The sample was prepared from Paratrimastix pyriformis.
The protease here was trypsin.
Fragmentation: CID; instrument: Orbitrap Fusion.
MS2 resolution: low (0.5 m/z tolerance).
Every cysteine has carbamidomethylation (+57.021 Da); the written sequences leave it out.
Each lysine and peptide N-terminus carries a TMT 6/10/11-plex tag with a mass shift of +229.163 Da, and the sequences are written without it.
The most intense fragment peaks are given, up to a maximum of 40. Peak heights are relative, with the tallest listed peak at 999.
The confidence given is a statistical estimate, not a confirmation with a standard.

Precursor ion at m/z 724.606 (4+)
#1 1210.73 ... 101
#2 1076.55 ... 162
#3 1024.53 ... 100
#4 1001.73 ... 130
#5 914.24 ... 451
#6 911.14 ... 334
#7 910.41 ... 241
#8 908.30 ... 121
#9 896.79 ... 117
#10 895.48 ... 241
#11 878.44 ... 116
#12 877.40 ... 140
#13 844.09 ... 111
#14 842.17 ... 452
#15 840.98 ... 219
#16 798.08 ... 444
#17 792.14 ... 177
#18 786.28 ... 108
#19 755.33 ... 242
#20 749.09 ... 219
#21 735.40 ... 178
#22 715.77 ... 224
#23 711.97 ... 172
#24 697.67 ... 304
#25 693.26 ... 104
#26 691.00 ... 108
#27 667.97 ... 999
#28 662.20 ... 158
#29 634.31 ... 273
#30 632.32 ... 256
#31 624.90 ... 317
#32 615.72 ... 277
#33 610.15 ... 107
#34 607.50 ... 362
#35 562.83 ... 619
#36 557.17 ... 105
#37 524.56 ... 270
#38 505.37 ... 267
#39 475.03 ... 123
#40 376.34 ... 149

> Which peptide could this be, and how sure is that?
CLEMNAQHKDWECTEEK (99%)

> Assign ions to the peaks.
376.34: y_1; 505.37: y_2; 524.56: b_9^3; 562.83: b_10^3; 607.50: b_8^2; 624.90: b_11^3; 632.32: b_3; 634.31: y_3; 711.97: y_13^3; 735.40: y_4; 786.28: b_9^2; 798.08: b_15^3 or y_15^3; 840.98: b_16^3; 842.17: y_9^2; 877.40: b_5; 895.48: y_5; 910.41: y_10^2; 1024.53: y_6; 1076.55: b_7